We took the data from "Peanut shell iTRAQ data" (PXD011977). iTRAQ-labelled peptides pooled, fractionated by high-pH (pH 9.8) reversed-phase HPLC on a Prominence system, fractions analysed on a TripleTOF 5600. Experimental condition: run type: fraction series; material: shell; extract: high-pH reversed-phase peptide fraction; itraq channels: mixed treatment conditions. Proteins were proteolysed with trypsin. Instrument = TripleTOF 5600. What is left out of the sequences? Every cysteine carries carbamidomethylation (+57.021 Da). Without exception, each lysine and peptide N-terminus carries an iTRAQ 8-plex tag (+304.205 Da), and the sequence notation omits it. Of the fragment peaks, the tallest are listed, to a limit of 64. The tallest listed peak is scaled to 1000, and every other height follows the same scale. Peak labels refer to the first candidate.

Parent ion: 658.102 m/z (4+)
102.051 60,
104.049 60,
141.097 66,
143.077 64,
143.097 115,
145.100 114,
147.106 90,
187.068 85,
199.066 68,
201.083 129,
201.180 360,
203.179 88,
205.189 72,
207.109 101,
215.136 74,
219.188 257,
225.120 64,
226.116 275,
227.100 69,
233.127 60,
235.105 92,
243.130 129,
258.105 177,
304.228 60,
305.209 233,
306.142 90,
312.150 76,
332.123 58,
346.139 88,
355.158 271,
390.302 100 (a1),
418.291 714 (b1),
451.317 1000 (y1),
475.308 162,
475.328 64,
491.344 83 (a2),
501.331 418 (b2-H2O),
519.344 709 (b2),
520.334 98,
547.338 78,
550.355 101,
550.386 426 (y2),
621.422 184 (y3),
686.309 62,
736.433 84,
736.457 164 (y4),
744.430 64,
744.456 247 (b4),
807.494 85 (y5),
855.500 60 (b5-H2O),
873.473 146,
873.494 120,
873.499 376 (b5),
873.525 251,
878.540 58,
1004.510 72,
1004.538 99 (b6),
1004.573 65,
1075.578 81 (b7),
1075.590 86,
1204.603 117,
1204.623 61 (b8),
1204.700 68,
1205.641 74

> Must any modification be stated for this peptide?
No, there is none to report.

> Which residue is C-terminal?
Lysine (K)

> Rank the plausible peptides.
1) LTPQEMAELESFAAADAVK (confidence 0.99)

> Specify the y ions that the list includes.
y1, y2, y3, y4 and y5.